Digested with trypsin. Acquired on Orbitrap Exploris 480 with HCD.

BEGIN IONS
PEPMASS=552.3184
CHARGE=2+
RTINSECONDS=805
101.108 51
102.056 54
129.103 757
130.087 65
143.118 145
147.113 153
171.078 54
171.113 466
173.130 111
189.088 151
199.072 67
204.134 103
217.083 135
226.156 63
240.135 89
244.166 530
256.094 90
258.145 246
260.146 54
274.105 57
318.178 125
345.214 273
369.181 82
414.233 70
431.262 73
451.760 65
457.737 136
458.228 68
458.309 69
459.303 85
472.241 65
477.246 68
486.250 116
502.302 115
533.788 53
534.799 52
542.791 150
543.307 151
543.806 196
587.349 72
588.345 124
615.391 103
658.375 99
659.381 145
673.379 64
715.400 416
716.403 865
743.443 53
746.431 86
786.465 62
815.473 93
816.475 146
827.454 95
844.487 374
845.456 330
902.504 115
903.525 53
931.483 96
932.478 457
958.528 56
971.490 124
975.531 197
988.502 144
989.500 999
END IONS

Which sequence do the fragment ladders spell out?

A precursor at m/z 552.3184 with charge 2+ means a neutral mass of 1102.622 Da.

y series | from C-terminus | start H2O + H+ (19.018):
y1 147.113: +128.095 = K
y2 204.134: +57.021 = G
y3 318.178: +114.044 = N
y4 431.262: +113.084 = L/I
y5 502.302: +71.040 = A
y6 615.391: +113.089 = L/I
y7 743.443: +128.052 = Q
y8 844.487: +101.044 = T
y9 975.531: +131.044 = M
Last y -> MH+ (whole peptide): 128.10 = K

Beginning at a proton (1.007), read the b ions from the N-terminus:
b2 260.146: +259.139 = perhaps K + M (order unknown)
b 673.379: +413.233 = unidentified residues
b 786.465: +113.086 = L/I
How far from the last b ion to MH+ minus water? 299.15 = perhaps L/I + W (order unknown)

Peptide match KMTQLALNGK; calc. mass 1102.617 Da. The steps do not tell L from I, so the letters chosen there are not shown by the ladders.

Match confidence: very high
Assignments:
147.113  y1
204.134  y2
318.178  y3
431.262  y4
502.302  y5
615.391  y6
743.443  y7
844.487  y8
975.531  y9
260.146  b2
673.379  b6
786.465  b7
129.103  y1-18
130.087  y1-17
414.233  y4-17
827.454  y8-17
101.108  a1
543.307  p-18(2+)
543.806  p-17(2+)
Further peaks fit a co-eluting peptide: LGSEGAEITPK (2+), giving b2 171.113, y2 244.166, b3 258.145, y3 345.214, y6 658.375, y7 715.400, y10 988.502